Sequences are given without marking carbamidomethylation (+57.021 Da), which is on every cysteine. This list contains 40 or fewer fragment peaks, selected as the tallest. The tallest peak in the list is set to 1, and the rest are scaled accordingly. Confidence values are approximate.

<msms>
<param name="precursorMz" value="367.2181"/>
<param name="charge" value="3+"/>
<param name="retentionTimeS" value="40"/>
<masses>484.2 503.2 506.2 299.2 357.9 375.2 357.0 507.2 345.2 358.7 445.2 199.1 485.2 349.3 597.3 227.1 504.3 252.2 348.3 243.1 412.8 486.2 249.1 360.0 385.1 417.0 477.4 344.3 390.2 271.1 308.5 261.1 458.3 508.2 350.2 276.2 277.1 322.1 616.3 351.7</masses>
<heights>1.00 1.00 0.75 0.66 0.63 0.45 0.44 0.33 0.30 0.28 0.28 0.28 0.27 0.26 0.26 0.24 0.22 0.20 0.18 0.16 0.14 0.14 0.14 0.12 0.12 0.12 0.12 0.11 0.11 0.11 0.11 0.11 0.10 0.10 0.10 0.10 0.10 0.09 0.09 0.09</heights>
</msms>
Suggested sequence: RIDVLQVEK
Confidence: almost certain
PTMs: none; Molecular formula: C48H86N14O15; Calculated mass: 1098.6397 Da; Error: -6.6 ppm; Explained intensity: 46%; Cleavages seen: 6 of 8; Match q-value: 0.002; Measured neutral mass: 1098.632 Da
Fragment annotation: 276.2: y2, 375.2: y3, 503.2: y4, 616.3: y5, 385.1: b3, 484.2: b4, 597.3: b5, 299.2: b5^2, 412.8: b7^2, 477.4: b8^2, 243.1: b4^2 or y4-H2O^2, 252.2: y4^2 or b2-H2O, 485.2: b4 iso1, 504.3: y4 iso1

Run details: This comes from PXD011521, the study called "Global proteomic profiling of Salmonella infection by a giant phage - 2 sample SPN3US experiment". Proteins were subjected to digestion with trypsin. These spectra were measured on LTQ Orbitrap Velos. MS2 resolution: low (0.5 m/z tolerance).